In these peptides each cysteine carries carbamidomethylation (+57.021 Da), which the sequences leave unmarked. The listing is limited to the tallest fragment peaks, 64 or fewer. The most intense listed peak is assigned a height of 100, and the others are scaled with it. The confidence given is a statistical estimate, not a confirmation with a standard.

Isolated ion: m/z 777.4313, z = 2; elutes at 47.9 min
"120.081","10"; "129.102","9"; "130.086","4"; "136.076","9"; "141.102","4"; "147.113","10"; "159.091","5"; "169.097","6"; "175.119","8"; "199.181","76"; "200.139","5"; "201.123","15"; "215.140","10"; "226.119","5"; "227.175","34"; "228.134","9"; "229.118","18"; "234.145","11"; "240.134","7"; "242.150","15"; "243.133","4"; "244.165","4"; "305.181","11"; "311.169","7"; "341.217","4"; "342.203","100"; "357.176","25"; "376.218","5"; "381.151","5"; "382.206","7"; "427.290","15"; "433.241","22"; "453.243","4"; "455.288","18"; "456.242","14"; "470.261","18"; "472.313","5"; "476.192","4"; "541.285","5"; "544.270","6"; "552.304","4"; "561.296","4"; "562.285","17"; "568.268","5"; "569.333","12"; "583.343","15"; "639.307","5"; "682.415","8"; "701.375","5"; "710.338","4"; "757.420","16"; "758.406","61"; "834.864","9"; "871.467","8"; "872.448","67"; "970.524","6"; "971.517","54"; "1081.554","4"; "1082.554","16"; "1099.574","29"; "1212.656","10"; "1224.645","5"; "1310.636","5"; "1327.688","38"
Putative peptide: IIDLQVNPVQ(deam)GAASK (95%)
Modifications: deamidation on Q10
Molecular formula: C68H116N18O23
Precursor mass error: +1.3 ppm
Bonds covered: 12 of 14
Measured neutral mass: 1552.848 Da
Stretches of unproven order: P8-V9
Assigned peaks: y1-H2O 129.102, y1-NH3 130.086, y1 147.113, a2 199.181, QV-CO internal 200.139, ID-CO internal 201.123, b2 227.175, QV internal 228.134, ID internal 229.118, y2 234.145, LQ internal 242.150, y3 305.181, VNP internal 311.169, LQV internal 341.217, b3 342.203, DLQ internal 357.176, y4 376.218, a4 427.290, y5 433.241, b4 455.288, IDLQ internal 470.261, y11-H2O^2+ 541.285, y6-H2O 544.270, y6 562.285, b5 583.343, b6 682.415, y8 758.406, y9 872.448, y10 971.517, y11-H2O 1081.554, y11-NH3 1082.554, y11 1099.574, y12 1212.656, y13 1327.688

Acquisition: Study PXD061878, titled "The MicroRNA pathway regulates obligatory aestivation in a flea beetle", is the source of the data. Origin (species): Psylliodes chrysocephalus. Sample conditions: material: whole body, adult females (pool of 4). The proteins were cleaved with trypsin. Acquired on Q Exactive with HCD.